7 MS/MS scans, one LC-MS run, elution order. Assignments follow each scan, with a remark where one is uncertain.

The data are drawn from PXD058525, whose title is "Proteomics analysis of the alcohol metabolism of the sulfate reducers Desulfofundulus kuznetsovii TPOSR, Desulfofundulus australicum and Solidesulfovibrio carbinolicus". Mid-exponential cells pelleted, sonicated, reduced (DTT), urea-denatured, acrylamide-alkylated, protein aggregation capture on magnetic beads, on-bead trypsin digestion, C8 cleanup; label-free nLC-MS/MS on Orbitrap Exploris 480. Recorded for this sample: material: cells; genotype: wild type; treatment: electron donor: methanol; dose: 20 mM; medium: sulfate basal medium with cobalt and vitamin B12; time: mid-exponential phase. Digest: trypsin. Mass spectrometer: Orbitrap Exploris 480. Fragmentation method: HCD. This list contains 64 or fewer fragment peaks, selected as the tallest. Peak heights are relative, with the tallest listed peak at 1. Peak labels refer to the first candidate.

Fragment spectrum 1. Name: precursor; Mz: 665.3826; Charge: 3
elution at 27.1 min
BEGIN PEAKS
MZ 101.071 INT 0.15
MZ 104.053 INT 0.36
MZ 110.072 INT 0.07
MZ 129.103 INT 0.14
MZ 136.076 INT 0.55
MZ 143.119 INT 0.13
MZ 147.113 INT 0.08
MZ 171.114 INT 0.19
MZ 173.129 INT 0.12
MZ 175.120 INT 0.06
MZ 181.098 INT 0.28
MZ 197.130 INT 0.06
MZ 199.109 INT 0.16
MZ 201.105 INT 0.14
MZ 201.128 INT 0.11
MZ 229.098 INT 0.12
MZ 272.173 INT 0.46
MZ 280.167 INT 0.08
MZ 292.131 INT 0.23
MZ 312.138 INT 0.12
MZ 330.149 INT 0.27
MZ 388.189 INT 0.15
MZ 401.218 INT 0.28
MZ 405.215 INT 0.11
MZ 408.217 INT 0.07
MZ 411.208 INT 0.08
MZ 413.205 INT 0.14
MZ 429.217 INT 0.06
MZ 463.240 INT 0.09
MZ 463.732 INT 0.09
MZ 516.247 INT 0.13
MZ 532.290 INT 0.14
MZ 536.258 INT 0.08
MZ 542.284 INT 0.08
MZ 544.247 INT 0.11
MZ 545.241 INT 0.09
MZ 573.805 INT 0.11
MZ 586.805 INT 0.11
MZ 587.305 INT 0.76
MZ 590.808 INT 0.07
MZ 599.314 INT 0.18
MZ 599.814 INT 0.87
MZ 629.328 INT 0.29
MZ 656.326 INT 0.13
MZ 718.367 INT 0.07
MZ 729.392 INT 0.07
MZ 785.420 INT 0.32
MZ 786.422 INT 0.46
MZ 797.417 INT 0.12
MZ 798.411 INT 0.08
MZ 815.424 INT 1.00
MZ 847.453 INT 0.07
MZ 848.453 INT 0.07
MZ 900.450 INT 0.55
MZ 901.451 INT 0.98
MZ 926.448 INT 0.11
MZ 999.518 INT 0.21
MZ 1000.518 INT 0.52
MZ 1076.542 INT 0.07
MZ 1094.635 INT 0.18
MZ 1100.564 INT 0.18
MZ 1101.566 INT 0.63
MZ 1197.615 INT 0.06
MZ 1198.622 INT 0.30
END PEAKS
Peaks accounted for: 129.103 = y1-H2O, 147.113 = y1, 587.305 = b6, 1094.635 = y10
What it could be:
1) VETLSGTVIPVDNPSKLPK, probability 0.60
Probable second peptide in the scan: MPTVDGVIDEPR [z=2] - 175.120 = y1, 272.173 = y2, 330.149 = b3, 401.218 = y3, 429.217 = b4, 544.247 = b5, 629.328 = y5, 785.420 = y7, 1100.564 = y10, 1197.615 = y11

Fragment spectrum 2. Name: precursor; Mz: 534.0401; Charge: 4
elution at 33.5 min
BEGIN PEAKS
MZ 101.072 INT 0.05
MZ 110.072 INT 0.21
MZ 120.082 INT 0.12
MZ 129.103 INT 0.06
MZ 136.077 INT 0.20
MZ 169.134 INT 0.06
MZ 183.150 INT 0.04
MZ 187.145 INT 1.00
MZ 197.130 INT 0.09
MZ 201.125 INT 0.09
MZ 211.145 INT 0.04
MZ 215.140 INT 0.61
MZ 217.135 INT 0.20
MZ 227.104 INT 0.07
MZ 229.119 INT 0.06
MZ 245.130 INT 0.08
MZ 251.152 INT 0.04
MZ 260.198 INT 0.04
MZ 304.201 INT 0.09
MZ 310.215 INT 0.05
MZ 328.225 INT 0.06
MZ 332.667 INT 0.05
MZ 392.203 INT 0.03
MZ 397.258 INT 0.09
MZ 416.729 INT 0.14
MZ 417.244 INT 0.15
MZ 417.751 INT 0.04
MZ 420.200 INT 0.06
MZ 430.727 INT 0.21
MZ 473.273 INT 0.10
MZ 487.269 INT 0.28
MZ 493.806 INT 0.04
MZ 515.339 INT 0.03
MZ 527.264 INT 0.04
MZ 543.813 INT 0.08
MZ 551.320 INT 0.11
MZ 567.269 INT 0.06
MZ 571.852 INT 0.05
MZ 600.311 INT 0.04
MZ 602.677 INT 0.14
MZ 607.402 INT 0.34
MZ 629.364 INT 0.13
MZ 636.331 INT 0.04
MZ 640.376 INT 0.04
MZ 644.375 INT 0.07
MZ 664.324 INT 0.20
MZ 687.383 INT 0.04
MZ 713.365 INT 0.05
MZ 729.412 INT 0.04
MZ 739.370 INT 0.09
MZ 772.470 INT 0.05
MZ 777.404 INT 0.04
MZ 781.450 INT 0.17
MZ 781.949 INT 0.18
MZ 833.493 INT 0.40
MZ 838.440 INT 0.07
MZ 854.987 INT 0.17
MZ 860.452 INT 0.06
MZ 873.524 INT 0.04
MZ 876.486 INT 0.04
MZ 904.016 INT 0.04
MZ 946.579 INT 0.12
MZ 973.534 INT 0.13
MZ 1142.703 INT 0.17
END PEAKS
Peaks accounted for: 101.072 = imm(Q), 110.072 = imm(H), 120.082 = imm(F), 136.077 = imm(Y), 187.145 = a2, 197.130 = b2-H2O, 215.140 = b2, 217.135 = b4-H2O^2, 493.806 = y8^2, 515.339 = y4, 551.320 = y9^2, 629.364 = y11^2, 644.375 = y5, 713.365 = b6, 772.470 = y6, 873.524 = y7
What it could be:
1) ITHVDFYGVDLTKEIQVR, probability 0.99
Probable second peptide in the scan: TILPFGPQHPVLPEPLHLK [z=4] - 260.198 = y2, 328.225 = b3, 397.258 = y3, 833.493 = y7, 946.579 = y8, 1142.703 = y10

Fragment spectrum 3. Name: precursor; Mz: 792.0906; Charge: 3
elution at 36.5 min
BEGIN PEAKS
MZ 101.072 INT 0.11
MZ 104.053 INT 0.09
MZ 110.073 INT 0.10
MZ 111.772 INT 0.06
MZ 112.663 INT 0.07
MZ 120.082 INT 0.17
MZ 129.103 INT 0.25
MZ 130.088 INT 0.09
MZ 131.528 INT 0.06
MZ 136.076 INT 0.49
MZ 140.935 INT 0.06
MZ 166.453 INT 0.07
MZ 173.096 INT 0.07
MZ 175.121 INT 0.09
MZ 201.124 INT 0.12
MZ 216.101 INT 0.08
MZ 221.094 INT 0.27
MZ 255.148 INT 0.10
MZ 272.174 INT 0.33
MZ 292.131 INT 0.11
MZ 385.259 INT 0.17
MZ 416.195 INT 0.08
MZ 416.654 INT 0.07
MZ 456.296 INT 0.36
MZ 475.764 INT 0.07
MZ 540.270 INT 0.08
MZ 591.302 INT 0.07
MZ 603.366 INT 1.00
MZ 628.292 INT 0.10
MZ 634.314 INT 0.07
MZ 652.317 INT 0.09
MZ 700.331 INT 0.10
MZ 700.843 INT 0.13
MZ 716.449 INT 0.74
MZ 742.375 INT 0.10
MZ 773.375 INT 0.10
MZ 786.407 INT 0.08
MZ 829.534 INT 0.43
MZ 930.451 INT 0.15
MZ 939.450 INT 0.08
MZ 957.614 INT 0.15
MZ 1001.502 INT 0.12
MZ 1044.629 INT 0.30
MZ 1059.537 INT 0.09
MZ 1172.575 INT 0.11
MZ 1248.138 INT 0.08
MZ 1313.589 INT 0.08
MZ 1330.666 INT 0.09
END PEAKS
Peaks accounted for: 101.072 = imm(Q), 110.073 = imm(H), 120.082 = imm(F), 136.076 = imm(Y), 175.121 = y1, 216.101 = internal SQ, 221.094 = b2, 255.148 = y2-NH3, 272.174 = y2, 292.131 = b3, 385.259 = y3, 416.195 = b8^2, 456.296 = y4, 603.366 = y5, 700.331 = b15-H2O^2, 716.449 = y6, 786.407 = parent-NH3^3, 829.534 = y7, 930.451 = b9, 1001.502 = b10, 1044.629 = y9, 1313.589 = b14-NH3
What it could be:
1) YGAPASHFVAGNGTSQLLFALPR, probability 0.99

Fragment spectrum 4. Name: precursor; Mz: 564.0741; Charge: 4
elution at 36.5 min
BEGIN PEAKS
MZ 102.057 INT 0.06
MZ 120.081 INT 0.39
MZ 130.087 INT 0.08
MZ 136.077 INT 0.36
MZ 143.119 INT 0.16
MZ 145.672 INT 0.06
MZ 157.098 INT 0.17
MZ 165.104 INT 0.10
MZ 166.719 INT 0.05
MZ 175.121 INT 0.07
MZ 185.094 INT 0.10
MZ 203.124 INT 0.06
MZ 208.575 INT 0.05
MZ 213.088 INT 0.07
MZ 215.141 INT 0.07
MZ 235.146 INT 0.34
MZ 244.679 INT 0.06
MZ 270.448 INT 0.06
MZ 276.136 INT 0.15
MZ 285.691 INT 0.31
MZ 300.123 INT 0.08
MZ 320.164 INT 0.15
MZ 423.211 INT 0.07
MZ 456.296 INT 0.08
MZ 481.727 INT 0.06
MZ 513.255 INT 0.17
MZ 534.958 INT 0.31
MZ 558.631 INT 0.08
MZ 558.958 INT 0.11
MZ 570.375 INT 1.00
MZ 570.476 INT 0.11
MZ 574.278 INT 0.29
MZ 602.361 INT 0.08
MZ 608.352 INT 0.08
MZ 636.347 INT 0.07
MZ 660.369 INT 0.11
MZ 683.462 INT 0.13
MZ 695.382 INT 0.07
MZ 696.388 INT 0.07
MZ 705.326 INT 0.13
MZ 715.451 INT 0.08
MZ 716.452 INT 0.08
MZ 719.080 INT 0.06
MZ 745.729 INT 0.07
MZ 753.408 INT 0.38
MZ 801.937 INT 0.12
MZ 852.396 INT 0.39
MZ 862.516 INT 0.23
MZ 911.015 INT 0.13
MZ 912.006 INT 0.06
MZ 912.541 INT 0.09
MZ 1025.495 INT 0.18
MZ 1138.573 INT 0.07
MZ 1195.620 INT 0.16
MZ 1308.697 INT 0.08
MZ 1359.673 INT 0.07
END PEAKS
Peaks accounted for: 102.057 = imm(E), 136.077 = imm(Y), 175.121 = y1, 235.146 = a2, 285.691 = y5^2, 320.164 = b3, 456.296 = y8^2, 570.375 = y5, 683.462 = y6, 911.015 = y16^2
What it could be:
1) VYGLPLRDEGELDLLPGLKR, probability 0.90

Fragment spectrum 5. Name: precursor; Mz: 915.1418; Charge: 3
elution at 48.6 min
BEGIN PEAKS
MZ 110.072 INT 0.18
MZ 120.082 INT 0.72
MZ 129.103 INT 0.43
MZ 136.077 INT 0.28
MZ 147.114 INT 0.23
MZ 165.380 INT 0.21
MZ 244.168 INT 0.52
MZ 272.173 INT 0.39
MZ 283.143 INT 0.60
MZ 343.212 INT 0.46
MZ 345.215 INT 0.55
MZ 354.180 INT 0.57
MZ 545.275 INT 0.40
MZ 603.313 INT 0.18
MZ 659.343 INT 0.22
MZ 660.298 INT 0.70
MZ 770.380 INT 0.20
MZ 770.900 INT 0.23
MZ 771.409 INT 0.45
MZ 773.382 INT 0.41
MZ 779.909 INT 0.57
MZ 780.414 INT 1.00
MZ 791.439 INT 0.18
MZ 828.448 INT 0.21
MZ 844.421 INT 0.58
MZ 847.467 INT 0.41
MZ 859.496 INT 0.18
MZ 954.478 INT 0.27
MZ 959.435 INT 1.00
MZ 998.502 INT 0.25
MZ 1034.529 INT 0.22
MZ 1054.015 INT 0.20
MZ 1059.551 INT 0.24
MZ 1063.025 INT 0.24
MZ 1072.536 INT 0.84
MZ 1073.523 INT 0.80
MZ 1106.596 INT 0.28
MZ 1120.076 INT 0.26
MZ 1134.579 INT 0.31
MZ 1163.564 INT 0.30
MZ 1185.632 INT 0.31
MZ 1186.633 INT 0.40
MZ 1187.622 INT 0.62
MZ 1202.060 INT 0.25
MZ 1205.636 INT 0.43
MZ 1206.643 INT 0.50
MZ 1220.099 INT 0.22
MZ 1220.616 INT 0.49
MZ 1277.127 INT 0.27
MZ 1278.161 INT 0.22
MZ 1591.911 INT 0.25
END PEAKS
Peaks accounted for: 110.072 = imm(H), 272.173 = y2, 283.143 = internal PAN, 343.212 = y3, 354.180 = internal APAN, 545.275 = y5, 603.313 = b11^2, 660.298 = y6, 770.900 = b15-H2O^2, 771.409 = b15-NH3^2, 773.382 = y7, 779.909 = b15^2, 780.414 = b15^2 iso1, 844.421 = y8, 847.467 = b8, 959.435 = y9, 998.502 = y19^2, 1072.536 = y10, 1134.579 = b10, 1185.632 = y11, 1186.633 = y11 iso1, 1187.622 = b11-H2O, 1205.636 = b11, 1206.643 = b11 iso1
What it could be:
1) EITPAHVVWTAPANALLDALDSDAPR, probability 0.99

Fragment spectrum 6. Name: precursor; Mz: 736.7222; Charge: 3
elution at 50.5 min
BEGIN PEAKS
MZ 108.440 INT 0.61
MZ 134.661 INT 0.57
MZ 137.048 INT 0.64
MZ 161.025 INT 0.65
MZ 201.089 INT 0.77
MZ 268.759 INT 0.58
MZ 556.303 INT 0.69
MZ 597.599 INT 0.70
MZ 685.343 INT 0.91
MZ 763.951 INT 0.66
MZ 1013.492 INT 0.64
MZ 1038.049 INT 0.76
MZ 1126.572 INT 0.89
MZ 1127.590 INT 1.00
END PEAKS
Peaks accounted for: 201.089 = b2, 685.343 = y5, 1013.492 = y8, 1126.572 = y9
What it could be:
1) EALGDDLVGVILNDVPEHFR, probability 0.60

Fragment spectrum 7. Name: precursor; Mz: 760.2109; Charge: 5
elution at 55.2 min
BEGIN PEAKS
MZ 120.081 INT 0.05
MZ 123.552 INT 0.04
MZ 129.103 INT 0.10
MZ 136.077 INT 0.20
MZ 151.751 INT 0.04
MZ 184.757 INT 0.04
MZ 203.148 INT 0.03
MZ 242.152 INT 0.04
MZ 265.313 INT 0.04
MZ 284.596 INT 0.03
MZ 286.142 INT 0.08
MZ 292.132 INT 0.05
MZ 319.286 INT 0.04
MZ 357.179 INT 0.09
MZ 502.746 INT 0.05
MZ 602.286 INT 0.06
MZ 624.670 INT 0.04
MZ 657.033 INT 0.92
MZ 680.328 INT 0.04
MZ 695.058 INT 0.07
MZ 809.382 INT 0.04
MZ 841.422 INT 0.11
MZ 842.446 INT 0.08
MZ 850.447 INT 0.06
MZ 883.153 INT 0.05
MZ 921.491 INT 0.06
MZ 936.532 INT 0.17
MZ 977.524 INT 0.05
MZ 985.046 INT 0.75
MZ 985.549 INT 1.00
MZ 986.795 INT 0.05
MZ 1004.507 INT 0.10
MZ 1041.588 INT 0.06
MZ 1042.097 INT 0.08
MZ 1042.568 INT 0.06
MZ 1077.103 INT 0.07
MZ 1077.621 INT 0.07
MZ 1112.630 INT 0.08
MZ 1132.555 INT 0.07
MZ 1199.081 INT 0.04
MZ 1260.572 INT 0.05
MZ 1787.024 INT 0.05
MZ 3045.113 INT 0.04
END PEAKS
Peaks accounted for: 120.081 = imm(F), 136.077 = imm(Y), 242.152 = internal LQ, 286.142 = internal DVA, 292.132 = internal YQ, 357.179 = internal DVAA, 502.746 = b8^2, 602.286 = b10^2, 624.670 = y15^3, 657.033 = y16^3, 680.328 = b12^2, 841.422 = b7, 936.532 = y15^2, 985.046 = y16^2, 985.549 = y16^2 iso1, 1041.588 = y17^2, 1042.097 = y17^2 iso1, 1077.103 = y18^2, 1112.630 = y19^2, 1132.555 = b9
What it could be:
1) TIHDLFNYQAGVDVAAIPPLLQFKLEEDNIKER, probability 0.90